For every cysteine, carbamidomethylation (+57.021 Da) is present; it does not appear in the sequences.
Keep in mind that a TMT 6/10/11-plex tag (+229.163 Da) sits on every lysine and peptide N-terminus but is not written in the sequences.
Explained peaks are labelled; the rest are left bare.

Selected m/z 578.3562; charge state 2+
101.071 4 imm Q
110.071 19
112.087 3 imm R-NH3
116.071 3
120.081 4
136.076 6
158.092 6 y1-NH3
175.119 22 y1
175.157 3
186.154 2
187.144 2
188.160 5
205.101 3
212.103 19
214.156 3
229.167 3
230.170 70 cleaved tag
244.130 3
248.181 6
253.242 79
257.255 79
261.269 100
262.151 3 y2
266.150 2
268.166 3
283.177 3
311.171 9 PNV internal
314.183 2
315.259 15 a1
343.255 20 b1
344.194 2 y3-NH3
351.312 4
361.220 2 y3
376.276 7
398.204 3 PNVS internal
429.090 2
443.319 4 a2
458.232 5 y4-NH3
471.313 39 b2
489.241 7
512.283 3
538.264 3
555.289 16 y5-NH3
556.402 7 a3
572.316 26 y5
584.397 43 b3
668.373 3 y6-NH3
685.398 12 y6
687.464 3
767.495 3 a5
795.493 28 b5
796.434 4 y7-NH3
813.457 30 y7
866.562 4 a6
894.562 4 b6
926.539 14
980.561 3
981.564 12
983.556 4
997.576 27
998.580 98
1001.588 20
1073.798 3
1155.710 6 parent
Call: IQLPNVSR
Reliability: very high
PTMs: only the fixed ones | Matched intensity: 41% | Source protein: Antigen KI-67 (MGAL_10B066930, A0A8B6CXX8) | Protein's organism: Mytilus galloprovincialis | Precursor neutral mass: 1154.698 Da | Order not fixed by the main ion series: P4-N5

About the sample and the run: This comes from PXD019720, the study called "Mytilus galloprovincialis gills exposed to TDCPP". The biological source of the sample is Mytilus galloprovincialis. Proteins were digested with trypsin. Instrument for these spectra: LTQ Orbitrap Elite.